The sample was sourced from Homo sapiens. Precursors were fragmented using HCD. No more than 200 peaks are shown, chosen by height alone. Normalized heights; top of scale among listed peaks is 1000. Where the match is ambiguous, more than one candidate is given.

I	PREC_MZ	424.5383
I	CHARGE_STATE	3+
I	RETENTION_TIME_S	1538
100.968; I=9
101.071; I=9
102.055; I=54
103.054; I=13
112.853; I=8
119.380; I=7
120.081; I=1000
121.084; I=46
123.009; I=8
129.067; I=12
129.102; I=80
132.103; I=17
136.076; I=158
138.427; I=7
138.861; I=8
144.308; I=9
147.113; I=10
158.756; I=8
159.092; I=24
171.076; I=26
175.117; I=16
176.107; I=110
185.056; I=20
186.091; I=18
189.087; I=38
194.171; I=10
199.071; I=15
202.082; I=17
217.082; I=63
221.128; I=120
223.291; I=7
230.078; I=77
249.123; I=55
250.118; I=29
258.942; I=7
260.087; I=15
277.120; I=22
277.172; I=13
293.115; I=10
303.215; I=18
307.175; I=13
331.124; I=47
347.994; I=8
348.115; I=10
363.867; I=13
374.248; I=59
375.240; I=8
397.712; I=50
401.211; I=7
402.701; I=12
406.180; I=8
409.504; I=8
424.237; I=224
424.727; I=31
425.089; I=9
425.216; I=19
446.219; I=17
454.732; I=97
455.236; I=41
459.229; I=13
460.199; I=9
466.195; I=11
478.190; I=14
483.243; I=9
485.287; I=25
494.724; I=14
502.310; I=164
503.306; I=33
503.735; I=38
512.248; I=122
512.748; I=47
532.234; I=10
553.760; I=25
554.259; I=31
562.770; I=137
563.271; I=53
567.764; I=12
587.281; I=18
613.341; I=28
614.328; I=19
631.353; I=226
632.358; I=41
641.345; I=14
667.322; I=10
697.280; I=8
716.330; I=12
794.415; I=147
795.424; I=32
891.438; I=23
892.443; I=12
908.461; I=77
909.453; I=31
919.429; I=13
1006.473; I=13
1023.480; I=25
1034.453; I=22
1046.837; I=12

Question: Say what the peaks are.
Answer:
mz,ion
147.11,y1 +K
303.22,y2 +R
374.25,y3 +A
502.31,y4 +Q
631.35,y5 +E
794.42,y6 +Y
397.71,y6(2+)
908.46,y7 +N
454.73,y7(2+)
1023.48,y8 +D
512.25,y8(2+)
562.77,y9(2+) +T
249.12,b2 +FT
478.19,b4 +DN
129.10,y1-H2O
485.29,y4-NH3
613.34,y5-H2O
614.33,y5-NH3
307.18,y5-H2O(2+)
891.44,y7-NH3
446.22,y7-NH3(2+)
1006.47,y8-NH3
503.74,y8-NH3(2+)
553.76,y9-H2O(2+)
554.26,y9-NH3(2+)
221.13,a2
189.09,int TD-CO
199.07,int TD-H2O
202.08,int DN-CO
217.08,int TD
230.08,int DN
293.12,int YE
331.12,int TDN
101.07,imm Q
102.06,imm E
120.08,imm F
136.08,imm Y
121.08,imm F 13C
455.24,y7(2+) 13C
512.75,y8(2+) 13C
563.27,y9(2+) 13C
632.36,y5 13C
795.42,y6 13C
892.44,y7-NH3 13C

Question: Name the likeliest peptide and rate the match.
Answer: FTDNYEQARK, 0.99